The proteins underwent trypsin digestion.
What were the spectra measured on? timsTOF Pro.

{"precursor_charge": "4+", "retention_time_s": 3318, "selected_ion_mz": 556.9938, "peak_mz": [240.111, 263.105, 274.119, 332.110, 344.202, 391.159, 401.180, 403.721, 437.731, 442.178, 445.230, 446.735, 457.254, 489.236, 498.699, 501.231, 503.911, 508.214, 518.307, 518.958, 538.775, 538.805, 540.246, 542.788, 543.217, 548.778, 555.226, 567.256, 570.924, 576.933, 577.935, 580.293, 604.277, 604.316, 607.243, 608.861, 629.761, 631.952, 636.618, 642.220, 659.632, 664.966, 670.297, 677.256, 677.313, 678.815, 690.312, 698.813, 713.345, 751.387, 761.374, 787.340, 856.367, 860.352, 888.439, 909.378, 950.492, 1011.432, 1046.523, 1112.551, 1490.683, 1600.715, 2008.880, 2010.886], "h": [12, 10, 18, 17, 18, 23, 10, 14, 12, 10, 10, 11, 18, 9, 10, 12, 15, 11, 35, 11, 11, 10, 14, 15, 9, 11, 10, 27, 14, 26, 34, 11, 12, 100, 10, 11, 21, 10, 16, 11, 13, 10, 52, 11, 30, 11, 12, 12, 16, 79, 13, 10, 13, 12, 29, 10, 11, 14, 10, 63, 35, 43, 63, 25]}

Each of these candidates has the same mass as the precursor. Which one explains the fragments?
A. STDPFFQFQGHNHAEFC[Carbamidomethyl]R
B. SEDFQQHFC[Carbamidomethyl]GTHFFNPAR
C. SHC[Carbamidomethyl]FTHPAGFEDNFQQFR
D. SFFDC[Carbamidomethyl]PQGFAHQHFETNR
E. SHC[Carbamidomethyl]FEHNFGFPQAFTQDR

SEDFQQHFC[Carbamidomethyl]GTHFFNPAR, listed as B. The b and y ion matches total 0 for A, 13 for B, 0 for C, 1 for D and 0 for E.

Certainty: 0.99
Explained peaks: y4 457.25, y5 604.32, y6 751.39, y7 888.44, y9 1046.52, y11^2 677.31, y12 1490.68, y13^3 540.25, y15^3 631.95, y16 2008.88, y16^3 670.30, b3 332.11, b5 607.24, y13-18 1600.72, int(DFQ) 391.16